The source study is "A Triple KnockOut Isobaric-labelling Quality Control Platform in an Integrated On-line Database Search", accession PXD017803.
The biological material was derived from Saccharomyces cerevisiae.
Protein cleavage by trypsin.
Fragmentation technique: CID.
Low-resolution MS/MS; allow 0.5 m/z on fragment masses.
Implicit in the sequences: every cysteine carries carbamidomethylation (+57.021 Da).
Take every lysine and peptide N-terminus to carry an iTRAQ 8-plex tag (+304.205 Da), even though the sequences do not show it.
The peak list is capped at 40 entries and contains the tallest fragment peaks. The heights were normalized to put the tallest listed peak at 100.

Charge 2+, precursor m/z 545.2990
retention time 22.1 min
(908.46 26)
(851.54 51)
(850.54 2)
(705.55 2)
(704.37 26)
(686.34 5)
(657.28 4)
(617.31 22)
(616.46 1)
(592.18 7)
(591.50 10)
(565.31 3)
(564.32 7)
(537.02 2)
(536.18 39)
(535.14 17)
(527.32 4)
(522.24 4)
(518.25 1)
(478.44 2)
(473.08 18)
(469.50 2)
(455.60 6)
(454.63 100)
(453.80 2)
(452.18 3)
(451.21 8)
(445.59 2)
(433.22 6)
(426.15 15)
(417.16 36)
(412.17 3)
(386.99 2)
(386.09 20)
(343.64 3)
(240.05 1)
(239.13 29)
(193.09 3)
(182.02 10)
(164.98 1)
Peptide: QLASFGY
P(correct): 99%
Modifications: only the fixed ones
Chemical formula: C44[13C]7H76N11[15N]O14
Calculated monoisotopic mass: 1088.5809 Da
Explained intensity: 51%
Bonds covered: 5 of 6
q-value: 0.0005
Order not shown by the fragments: L2-A3
Identified fragments:
  182.02 y1
  239.13 y2
  386.09 y3
  386.99 y3+i
  433.22 b1
  473.08 y4
  536.18 precursor-18^2
  617.31 b3
  657.28 y6
  686.34 b4-18
  704.37 b4
  705.55 b4+i
  851.54 b5
  908.46 b6